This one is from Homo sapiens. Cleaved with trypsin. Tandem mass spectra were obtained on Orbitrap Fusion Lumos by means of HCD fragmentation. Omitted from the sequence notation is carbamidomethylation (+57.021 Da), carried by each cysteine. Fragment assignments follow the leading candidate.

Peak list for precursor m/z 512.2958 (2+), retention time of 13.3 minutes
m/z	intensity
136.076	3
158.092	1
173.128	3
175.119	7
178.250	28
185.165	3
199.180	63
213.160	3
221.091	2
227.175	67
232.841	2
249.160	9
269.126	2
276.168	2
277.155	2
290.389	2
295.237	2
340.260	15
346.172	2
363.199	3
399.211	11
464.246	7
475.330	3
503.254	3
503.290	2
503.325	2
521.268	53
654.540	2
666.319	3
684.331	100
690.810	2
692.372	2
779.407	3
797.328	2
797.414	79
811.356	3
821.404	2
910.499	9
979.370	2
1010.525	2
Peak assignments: {"684.331": "y(5)", "797.414": "y(6)", "399.211": "y(6) 2+", "910.499": "y(7)", "227.175": "b(2)", "340.260": "b(3)", "666.319": "y(5)-H2O", "779.407": "y(6)-H2O", "199.180": "a(2)", "503.290": "precursor-H2O 2+"}
Leading candidate: LILE(me)HQEK [speculative] or LILEHQE(me)K [speculative]
The peaks do not settle the modification site.